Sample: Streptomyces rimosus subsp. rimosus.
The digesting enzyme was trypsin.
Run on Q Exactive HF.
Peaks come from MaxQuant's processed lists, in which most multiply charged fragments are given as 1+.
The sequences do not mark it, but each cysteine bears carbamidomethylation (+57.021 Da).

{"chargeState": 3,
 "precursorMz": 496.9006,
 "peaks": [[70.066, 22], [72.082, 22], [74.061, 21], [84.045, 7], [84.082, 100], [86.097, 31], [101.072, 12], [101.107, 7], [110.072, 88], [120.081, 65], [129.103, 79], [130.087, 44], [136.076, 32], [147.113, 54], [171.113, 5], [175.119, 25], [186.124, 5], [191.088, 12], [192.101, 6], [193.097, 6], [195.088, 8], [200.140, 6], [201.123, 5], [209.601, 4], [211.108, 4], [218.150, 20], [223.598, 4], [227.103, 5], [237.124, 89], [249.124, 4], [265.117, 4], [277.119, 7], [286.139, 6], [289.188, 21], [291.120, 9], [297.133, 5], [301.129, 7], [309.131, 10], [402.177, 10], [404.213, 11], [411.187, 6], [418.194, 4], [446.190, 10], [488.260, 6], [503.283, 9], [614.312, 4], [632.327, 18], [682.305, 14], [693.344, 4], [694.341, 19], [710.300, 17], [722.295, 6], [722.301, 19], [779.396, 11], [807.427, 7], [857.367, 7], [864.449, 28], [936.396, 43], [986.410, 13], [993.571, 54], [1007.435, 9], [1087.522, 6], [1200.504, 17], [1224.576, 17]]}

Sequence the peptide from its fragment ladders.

The precursor at m/z 496.9006 with charge 3+ has a neutral mass of 1487.680 Da.

y series | from C-terminus | start H2O + H+ (19.018):
y1 147.113: +128.095 = K
y2 218.150: +71.037 = A
y3 289.188: +71.038 = A
y4 404.213: +115.025 = D
y5 503.283: +99.070 = V
y6 632.327: +129.044 = E
y7 779.396: +147.069 = F
y(n) 1087.522: +308.126 = a gap of unknown composition
y(n) 1224.576: +137.054 = H
Last y ion to whole peptide (MH+): 264.11 = a gap that could be T + Y

b series read N-terminus first; origin at a proton (1.007):
b2 265.117: +264.110 = a gap that could be T + Y
b3 402.177: +137.060 = H
b(n) 710.300: +308.123 = a gap of unknown composition
b(n) 857.367: +147.067 = F
b(n) 986.410: +129.043 = E
b(n) 1200.504: +214.094 = a gap that could be D + V
Remaining mass between the last b ion and MH+ - H2O: 270.17 = a gap of unknown composition

The steps fix [gap 264.110]H[gap 308.123]FEVDAAK, where a mass stands for residues that they leave open.

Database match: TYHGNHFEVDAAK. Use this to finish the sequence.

Gap 264.110 -> TY (264.111)
Gap 308.123 -> GNH (308.123)
Whole peptide: calculated 1487.679 Da, measured 1487.680.

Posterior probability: 99%
Assignments: immonium K-NH3 = 84.082 | a2 = 237.124 | immonium H = 110.072 | y1-H2O = 129.103 | immonium F = 120.081 | y1 = 147.113 | y1-NH3 = 130.087 | immonium Y = 136.076 | immonium V = 72.082 | y3 = 289.188 | y1++ = 74.061 | y2 = 218.150 | y6 = 632.327 | b6 = 710.300 | y11 = 1224.576 | b10 = 1200.504 | a6 = 682.305 | b8 = 986.410 | y7 = 779.396 | y4 = 404.213 | internal HGN = 309.131 | b3 = 402.177 | internal HGNH = 446.190 | y5 = 503.283 | internal HG = 195.088 | immonium K = 101.107 | b7 = 857.367 | internal YH = 301.129 | immonium E-H2O = 84.045 | internal FE = 277.119 | y2-H2O = 200.140 | y10 = 1087.522 | internal VDA = 286.139 | y2-NH3 = 201.123 | b2 = 265.117 | internal FE-CO = 249.124 | y6-H2O = 614.312